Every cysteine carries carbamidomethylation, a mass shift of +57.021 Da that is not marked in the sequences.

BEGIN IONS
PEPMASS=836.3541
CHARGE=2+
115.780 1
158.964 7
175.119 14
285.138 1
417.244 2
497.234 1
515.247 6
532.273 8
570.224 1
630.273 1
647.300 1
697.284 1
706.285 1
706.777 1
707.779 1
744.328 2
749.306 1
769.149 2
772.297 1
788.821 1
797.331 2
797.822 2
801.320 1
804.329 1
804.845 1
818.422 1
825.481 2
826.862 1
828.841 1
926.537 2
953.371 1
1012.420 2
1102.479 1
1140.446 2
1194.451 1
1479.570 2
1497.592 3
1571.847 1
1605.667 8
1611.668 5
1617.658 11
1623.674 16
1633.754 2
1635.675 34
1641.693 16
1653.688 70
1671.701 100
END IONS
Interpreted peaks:
175.119 y1 +R
417.244 y3 +IE
532.273 y4 +D
647.300 y5 +D
772.297 y16++
1140.446 b13
1497.592 b16 +DIE
749.306 b16++
515.247 y4-NH3
630.273 y5-NH3
706.285 y14-H2O++
706.777 y14-NH3++
1479.570 b16-H2O
1671.701 precursor
Best hit: KGGSGGGGGESRDDIER and a calcium ion in place of two protons (+37.947 Da), position not fixed by the fragments
Probability: 40%
Precursor neutral mass: 1670.694 Da

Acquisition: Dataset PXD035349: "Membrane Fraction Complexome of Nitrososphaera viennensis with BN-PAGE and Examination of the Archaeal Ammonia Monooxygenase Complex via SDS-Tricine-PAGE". Species: Nitrososphaera viennensis EN76. Proteins were digested with trypsin. Run on Q Exactive HF. Note that fragments of known charge are reported as if singly charged.